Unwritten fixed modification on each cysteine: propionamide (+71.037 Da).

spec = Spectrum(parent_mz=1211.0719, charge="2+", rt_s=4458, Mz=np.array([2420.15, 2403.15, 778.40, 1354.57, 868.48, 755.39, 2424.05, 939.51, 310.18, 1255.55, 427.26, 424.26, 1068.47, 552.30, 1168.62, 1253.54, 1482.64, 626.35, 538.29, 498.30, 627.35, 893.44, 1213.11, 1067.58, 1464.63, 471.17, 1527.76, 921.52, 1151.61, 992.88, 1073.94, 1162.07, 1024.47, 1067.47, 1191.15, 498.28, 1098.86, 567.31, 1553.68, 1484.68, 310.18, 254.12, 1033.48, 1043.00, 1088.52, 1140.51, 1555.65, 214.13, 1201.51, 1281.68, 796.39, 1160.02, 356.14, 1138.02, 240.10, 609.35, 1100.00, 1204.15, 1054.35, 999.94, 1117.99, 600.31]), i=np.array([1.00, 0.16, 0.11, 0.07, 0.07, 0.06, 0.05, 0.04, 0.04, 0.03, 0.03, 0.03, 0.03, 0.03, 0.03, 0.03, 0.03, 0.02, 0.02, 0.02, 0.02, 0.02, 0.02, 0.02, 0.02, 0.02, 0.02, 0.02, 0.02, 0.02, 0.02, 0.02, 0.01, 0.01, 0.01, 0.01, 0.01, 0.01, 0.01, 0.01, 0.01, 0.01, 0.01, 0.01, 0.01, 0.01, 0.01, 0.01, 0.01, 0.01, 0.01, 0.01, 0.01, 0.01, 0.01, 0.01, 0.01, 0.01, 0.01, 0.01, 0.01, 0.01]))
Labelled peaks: y2 at 310.18; int(PEE) at 356.14; b5 at 498.30; y4 at 552.30; b6 at 627.35; b7 at 755.39; y6 at 778.40; b8 at 868.48; y7 at 893.44; b9-H2O at 921.52; b9 at 939.51; y18-H2O++ at 1024.47; y18++ at 1033.48; y8 at 1067.47; b10 at 1067.58; b11-NH3 at 1151.61; b11 at 1168.62; y10 at 1253.54; y11 at 1354.57; y12-H2O at 1464.63; y12 at 1482.64; y13 at 1553.68
Best match: LLEAAEQLAQTGECDPEEIYK 0.99
Modified residues: only the fixed ones
Calculated monoisotopic mass: 2420.1417 Da
Error: -5.2 ppm
Backbone bonds with an ion: 13 of 20
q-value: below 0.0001
Observed mass: 2420.129 Da

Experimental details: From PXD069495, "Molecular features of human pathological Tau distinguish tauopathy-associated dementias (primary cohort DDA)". Sampled organism(s): Homo sapiens. Sample details: material: cerebral cortex; clinical group: chronic traumatic encephalopathy; extract: sarkosyl-insoluble fraction. Peptides were generated by digestion with trypsin. The experiment used timsTOF Pro as its mass spectrometer.